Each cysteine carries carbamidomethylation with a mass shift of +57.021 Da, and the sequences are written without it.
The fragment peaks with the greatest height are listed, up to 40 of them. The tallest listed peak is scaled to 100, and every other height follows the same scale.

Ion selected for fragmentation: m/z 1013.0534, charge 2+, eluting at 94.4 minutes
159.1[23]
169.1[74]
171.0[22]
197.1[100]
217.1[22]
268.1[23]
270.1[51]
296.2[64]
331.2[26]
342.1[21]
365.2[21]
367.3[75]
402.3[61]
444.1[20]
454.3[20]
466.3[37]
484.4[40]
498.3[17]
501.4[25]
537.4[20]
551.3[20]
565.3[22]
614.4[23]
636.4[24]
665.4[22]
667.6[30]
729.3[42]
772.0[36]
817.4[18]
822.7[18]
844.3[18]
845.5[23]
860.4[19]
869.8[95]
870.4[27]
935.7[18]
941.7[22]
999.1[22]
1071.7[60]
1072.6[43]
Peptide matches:
1. TSVPVVASGGVGGLDDLVAGVR, 0.90
Modifications: none | Error: +1.0 ppm | Intensity explained: 49% | Bond coverage: 9 of 21 | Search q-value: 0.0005 | Precursor neutral mass: 2024.092 Da | Order not shown by the fragments: T1-V3, P4-V5, V6-V11, G12-L14, G20-R22
Assignments:
b2-H2O+	171.0
b3-H2O+	270.1
y3+	331.2
b4-H2O+	367.3
y4+	402.3
b5-H2O+	466.3
b5+	484.4
y5+	501.4
b6-H2O+	565.3
y6+	614.4
b7-H2O+	636.4
y7+	729.3
y8+	844.3
y19++	869.8
y11+	1071.7
y11+ iso1	1072.6

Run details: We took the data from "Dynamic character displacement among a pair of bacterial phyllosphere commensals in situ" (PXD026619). The study covers Rhizobium sp. Leaf68 and Sphingomonas sp. Leaf257. Cleavage enzyme: trypsin. Instrument used: Orbitrap Fusion. Fragmentation used: HCD. Fragments were measured at unit resolution, so match them within 0.5 m/z.